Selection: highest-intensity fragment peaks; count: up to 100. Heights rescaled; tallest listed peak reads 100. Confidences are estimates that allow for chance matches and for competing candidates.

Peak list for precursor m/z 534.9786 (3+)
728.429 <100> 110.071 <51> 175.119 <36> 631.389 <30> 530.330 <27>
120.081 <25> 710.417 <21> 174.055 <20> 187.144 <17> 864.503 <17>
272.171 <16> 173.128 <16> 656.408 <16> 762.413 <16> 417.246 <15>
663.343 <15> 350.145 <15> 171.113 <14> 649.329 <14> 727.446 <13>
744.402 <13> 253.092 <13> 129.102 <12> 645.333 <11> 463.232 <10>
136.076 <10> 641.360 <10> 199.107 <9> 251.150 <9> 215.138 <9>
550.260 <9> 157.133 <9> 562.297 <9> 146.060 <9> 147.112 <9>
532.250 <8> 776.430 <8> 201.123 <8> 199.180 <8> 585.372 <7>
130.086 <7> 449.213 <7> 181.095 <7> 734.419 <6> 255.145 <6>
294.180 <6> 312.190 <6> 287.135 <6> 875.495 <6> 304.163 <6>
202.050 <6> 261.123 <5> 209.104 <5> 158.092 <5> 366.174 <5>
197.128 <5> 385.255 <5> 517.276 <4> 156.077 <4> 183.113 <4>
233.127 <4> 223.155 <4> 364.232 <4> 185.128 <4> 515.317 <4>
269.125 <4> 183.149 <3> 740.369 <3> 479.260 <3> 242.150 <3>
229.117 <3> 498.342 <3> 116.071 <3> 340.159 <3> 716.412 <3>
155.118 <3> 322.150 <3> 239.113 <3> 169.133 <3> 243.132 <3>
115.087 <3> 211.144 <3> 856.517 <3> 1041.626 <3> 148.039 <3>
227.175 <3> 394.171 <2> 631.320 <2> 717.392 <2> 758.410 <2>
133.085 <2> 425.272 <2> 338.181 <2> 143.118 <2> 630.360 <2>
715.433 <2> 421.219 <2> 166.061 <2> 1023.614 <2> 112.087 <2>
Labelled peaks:
m/z 175.119: y1
m/z 304.163: y2
m/z 417.246: y3
m/z 530.330: y4
m/z 728.429: y6
m/z 1041.626: y9
m/z 197.128: b2
m/z 449.213: b4
m/z 562.297: b5
m/z 649.329: b6
m/z 762.413: b7
m/z 875.495: b8
m/z 158.092: y1-NH3
m/z 287.135: y2-NH3
m/z 710.417: y6-H2O
m/z 1023.614: y9-H2O
m/z 631.320: b6-H2O
m/z 744.402: b7-H2O
m/z 169.133: a2
m/z 421.219: a4
m/z 734.419: a7
m/z 171.113: int PT-CO
m/z 173.128: int IS-CO
m/z 181.095: int PT-H2O
m/z 183.113: int IS-H2O
m/z 183.149: int LP-CO
m/z 187.144: int TL-CO
m/z 199.107: int PT
m/z 199.180: int LL-CO
m/z 201.123: int IS
m/z 211.144: int LP
m/z 215.138: int TL
m/z 223.155: int HI-CO
m/z 227.175: int LL
m/z 243.132: int IE
m/z 251.150: int HI
m/z 253.092: int DH
m/z 294.180: int LPT-H2O
m/z 312.190: int LPT
m/z 338.181: int HIS
m/z 350.145: int PDH
m/z 366.174: int DHI
m/z 425.272: int LLPT
m/z 463.232: int PDHI
m/z 550.260: int PDHIS
m/z 663.343: int PDHISL
m/z 110.071: imm. H
m/z 112.087: imm. R-NH3
Candidate: VPDHISLLPTLIER [99%]
Modified residues: none
Elemental formula: C73H123N19O21
Calculated mass: 1601.9141 Da
Error: -0.1 ppm
Backbone bonds with an ion: 10 of 13
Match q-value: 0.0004
Observed mass: 1601.914 Da
Order not fixed by the main ion series: V1-P2, D3-H4, P9-T10

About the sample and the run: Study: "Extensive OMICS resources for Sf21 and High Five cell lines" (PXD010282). The study's record names Spodoptera frugiperda and Trichoplusia ni. Conditions of this sample: strain: Sf21; material: cells; extract: tryptic peptides, high pH reversed-phase prefractionated; method: MaxQuant Andromeda peak list, HCD FTMS. Proteins were digested with trypsin. Fragments with a clear isotope pattern were recalculated as singly charged ions.